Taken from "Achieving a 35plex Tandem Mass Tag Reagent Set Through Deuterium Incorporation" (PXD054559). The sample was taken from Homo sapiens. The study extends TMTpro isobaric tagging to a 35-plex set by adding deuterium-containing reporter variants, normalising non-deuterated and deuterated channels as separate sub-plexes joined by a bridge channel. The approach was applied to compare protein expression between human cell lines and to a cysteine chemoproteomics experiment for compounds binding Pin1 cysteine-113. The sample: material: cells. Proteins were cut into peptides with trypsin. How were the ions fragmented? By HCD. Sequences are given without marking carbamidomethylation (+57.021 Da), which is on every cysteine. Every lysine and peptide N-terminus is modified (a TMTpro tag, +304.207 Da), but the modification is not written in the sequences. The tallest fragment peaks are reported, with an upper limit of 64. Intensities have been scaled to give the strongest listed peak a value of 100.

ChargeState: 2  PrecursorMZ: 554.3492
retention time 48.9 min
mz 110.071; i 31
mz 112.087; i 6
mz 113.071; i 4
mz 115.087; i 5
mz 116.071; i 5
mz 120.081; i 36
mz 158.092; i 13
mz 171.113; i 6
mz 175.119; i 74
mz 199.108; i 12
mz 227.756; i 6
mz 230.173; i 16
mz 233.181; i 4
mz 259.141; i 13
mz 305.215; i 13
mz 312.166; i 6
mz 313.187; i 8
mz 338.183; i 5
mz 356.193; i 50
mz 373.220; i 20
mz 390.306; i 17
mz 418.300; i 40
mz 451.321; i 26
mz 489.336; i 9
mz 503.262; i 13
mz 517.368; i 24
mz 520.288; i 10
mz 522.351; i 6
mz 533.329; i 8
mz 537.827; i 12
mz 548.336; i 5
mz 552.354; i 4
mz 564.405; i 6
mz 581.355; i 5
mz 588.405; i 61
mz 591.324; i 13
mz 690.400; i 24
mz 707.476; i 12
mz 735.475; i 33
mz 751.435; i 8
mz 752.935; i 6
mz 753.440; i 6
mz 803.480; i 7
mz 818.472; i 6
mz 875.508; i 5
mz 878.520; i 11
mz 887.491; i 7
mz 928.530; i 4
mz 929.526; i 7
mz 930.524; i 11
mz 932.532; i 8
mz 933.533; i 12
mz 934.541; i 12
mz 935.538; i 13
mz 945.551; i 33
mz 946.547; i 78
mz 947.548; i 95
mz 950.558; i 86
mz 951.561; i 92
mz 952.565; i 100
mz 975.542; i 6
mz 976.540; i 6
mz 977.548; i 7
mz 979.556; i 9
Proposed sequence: LVAFPTR, probability 98%
Calculated monoisotopic mass: 1106.6773 Da
Precursor mass error: +5.9 ppm
Share of listed intensity explained: 37%
Cleavages seen: 5 of 6
Protein match: Guided entry of tail-anchored proteins factor 1 (GET1, O00258)
Position in protein: 142-148
Measured neutral mass: 1106.684 Da
Residues whose order the peaks leave open: P5-T6
Annotated peaks:
175.119  y1
588.405  b3
356.193  y3-NH3
418.300  b1
120.081  immonium F
735.475  b4
517.368  b2
690.400  y6
373.220  y3
390.306  a1
259.141  y2-NH3
591.324  y5
305.215  cleaved tag
503.262  y4-NH3
158.092  y1-NH3
707.476  a4
520.288  y4
112.087  immonium R-NH3